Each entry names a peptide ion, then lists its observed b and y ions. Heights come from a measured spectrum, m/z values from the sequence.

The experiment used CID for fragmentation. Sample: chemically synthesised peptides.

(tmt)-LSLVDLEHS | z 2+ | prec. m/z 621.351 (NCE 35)
243.11 140 y(2)
343.25 30 b(1)
372.15 30 y(3)
430.29 20 b(2)
450.23 10 y(8)²⁺
485.24 140 y(4)
543.37 50 b(3)
568.83 999 b(8)²⁺
600.26 60 y(5)
642.44 70 b(4)
699.33 10 y(6)
757.47 470 b(5)
812.41 10 y(7)
870.55 160 b(6)
899.45 30 y(8)
999.59 869 b(7)

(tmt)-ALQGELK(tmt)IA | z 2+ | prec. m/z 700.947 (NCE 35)
301.21 333 b(1)
414.29 278 b(2)
542.35 333 b(3)
550.85 28 y(8)²⁺
560.40 139 y(3)
656.42 999 b(8)²⁺
673.48 250 y(4)
728.41 194 b(5)
802.52 55 y(5)
841.50 83 b(6)
859.55 278 y(6)
987.60 111 y(7)
1100.69 83 y(8)

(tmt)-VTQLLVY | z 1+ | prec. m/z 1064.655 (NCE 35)
329.24 20 b(1)
430.29 30 b(2)
558.34 130 b(3)
671.43 320 b(4)
784.51 759 b(5)
883.58 999 b(6)

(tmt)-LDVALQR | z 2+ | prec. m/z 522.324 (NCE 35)
175.12 130 y(1)
303.18 20 y(2)
343.25 100 b(1)
416.26 30 y(3)
458.28 999 b(2)
487.30 80 y(4)
557.35 160 b(3)
586.37 949 y(5)
628.39 519 b(4)
701.39 210 y(6)
741.47 380 b(5)
869.53 250 b(6)

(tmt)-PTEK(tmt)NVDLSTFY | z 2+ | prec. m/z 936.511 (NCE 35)
329.15 10 y(2)
428.27 10 b(2)
557.31 60 b(3)
564.34 110 b(6)²⁺
621.86 999 b(7)²⁺
678.40 230 b(8)²⁺
721.92 400 b(9)²⁺
722.88 40 y(10)²⁺
772.44 270 b(10)²⁺
773.40 250 y(11)²⁺
845.97 559 b(11)²⁺
914.57 110 b(4)
1028.61 30 b(5)
1127.68 50 b(6)
1242.71 70 b(7)
1315.71 50 y(9)
1355.79 40 b(8)
1442.83 20 b(9)
1444.75 10 y(10)

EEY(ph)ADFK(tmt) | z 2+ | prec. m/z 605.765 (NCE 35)
376.28 999 y(1)
476.72 200 y(5)²⁺
502.12 20 b(3)
523.34 589 y(2)
541.24 30 y(6)²⁺
573.16 250 b(4)
638.37 350 y(3)
688.19 30 b(5)
709.41 140 y(4)
835.25 130 b(6)
952.44 30 y(5)

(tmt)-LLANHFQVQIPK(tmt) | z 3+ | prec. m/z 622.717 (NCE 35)
343.25 40 b(1)
376.28 270 y(1)
389.74 130 b(5)²⁺
456.34 40 b(2)
463.28 180 b(6)²⁺
471.30 20 y(6)²⁺
473.33 999 y(2)
527.31 40 b(7)²⁺
527.38 420 b(3)
544.84 40 y(7)²⁺
576.84 380 b(8)²⁺
586.41 190 y(3)
613.37 10 y(8)²⁺
641.42 569 b(4)
697.41 569 b(10)²⁺
705.91 20 y(10)²⁺
714.47 220 y(4)
745.94 40 b(11)²⁺
778.48 120 b(5)
813.54 140 y(5)
925.55 70 b(6)
941.60 60 y(6)
1053.60 10 b(7)
1088.67 70 y(7)

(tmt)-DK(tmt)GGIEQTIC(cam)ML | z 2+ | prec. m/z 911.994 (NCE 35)
345.20 220 b(1)
423.17 40 y(3)
529.82 100 b(6)²⁺
536.26 10 y(4)
593.85 240 b(7)²⁺
637.30 20 y(5)
644.37 420 b(8)²⁺
700.91 450 b(9)²⁺
702.46 70 b(2)
739.90 60 y(11)²⁺
759.48 50 b(3)
765.36 50 y(6)
780.93 999 b(10)²⁺
816.50 70 b(4)
846.45 799 b(11)²⁺
894.41 250 y(7)
929.58 90 b(5)
1058.62 170 b(6)
1121.53 10 y(10)
1186.68 130 b(7)
1287.73 90 b(8)
1400.81 180 b(9)
1478.79 120 y(11)